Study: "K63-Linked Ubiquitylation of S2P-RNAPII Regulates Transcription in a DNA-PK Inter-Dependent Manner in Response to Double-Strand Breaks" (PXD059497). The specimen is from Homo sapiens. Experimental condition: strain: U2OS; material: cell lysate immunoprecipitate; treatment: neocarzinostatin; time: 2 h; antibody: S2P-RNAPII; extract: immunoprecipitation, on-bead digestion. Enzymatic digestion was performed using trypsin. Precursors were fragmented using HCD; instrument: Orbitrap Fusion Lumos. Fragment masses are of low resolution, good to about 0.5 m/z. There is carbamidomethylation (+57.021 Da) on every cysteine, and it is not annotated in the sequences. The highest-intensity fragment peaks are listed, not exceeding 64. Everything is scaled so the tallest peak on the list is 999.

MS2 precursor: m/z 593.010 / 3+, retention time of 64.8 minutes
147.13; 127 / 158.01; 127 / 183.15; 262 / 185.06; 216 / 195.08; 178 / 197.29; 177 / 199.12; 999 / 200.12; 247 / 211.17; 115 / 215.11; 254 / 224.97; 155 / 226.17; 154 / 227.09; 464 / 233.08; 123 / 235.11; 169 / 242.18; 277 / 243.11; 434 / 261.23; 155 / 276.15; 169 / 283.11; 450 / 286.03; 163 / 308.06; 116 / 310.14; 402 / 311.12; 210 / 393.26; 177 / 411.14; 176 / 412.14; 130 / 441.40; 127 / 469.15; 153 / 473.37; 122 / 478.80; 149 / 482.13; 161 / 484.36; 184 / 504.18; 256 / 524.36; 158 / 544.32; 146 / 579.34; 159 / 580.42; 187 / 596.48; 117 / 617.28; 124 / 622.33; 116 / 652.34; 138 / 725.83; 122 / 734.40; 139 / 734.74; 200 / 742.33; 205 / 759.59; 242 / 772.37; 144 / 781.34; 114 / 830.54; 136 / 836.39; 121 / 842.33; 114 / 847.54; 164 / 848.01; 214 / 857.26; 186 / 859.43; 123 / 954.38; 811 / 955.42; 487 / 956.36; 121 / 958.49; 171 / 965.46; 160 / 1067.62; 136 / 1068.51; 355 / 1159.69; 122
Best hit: LILELKLPPTDAYYK
Reliability: 99%
Other contenders: none found
Mods: none; Elemental formula: C86H137N17O23; Theoretical neutral mass: 1776.0073 Da; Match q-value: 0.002; Protein's organism: Homo sapiens; Precursor neutral mass: 1776.008 Da; Order not shown by the fragments: L3-E4, L5-K6, P9-D11
Labelled peaks:
147.13  y1
199.12  a2
227.09  b2
310.14  y2
469.15  b4
473.37  y3
544.32  y4
617.28  b11++
734.74  b13++
742.33  y6-H2O
857.26  y7
954.38  y8
955.42  y8 iso1
1067.62  y9